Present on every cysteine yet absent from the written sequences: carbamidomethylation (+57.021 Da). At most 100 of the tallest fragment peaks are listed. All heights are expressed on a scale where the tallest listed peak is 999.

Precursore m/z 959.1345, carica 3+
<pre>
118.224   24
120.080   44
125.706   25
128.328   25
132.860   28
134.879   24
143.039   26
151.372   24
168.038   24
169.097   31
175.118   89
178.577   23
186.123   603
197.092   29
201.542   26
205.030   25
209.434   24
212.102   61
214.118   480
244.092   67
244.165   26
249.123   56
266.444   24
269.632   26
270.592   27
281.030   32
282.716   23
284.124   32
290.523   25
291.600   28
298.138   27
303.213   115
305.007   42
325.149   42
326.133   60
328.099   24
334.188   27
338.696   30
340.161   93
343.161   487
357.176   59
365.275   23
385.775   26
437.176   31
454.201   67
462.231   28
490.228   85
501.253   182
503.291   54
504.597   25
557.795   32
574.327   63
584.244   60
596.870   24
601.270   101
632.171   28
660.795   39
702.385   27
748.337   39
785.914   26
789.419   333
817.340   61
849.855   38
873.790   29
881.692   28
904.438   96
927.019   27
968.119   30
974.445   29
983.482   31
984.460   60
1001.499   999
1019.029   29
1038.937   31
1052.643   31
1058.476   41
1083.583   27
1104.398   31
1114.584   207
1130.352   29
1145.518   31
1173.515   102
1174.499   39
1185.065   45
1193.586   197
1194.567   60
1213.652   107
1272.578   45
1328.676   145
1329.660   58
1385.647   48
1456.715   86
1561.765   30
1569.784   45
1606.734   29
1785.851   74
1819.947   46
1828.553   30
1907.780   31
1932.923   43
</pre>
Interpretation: NVEFPNQNFSELQDVIPDSQAAEKR
P(correct): 0.99
Modified residues: none
Chemical formula: C124H191N35O44
Calculated mass: 2874.3784 Da
Error: +1.1 ppm
Explained intensity: 68%
Bond coverage: 14 of 24
Peak identities: [(120.08, "imm. F"), (175.12, "y1"), (186.12, "a2"), (197.09, "b2-NH3"), (212.10, "internal PN"), (214.12, "b2"), (244.09, "internal QD"), (303.21, "y2"), (325.15, "b3-H2O"), (326.13, "b3-NH3"), (340.16, "internal PNQ"), (343.16, "b3"), (357.18, "internal LQD"), (454.20, "internal PNQN"), (462.23, "a4"), (490.23, "b4"), (501.25, "y9 2+"), (503.29, "y4"), (557.80, "y10 2+"), (574.33, "y5"), (601.27, "internal PNQNF"), (702.39, "y6"), (789.42, "y7"), (904.44, "y8"), (983.48, "y9-H2O"), (1001.50, "y9"), (1114.58, "y10"), (1185.07, "y21-NH3 2+"), (1193.59, "y21 2+"), (1213.65, "y11"), (1328.68, "y12")]

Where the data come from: The sample comes from Homo sapiens. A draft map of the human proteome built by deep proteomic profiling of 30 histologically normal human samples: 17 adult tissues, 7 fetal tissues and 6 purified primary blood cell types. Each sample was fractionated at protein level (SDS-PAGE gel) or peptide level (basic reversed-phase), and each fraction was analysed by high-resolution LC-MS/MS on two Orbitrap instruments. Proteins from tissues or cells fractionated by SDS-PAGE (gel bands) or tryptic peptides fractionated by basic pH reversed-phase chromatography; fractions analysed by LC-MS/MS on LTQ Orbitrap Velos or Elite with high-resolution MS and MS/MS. Recorded for this sample: clinical group: histologically normal; time: adult; material: testis; extract: basic reversed-phase peptide fractionation; method: basic reversed-phase fractionation, LTQ Orbitrap Elite; fraction: 09. Protein cleavage by trypsin. Fragment ions were generated by HCD.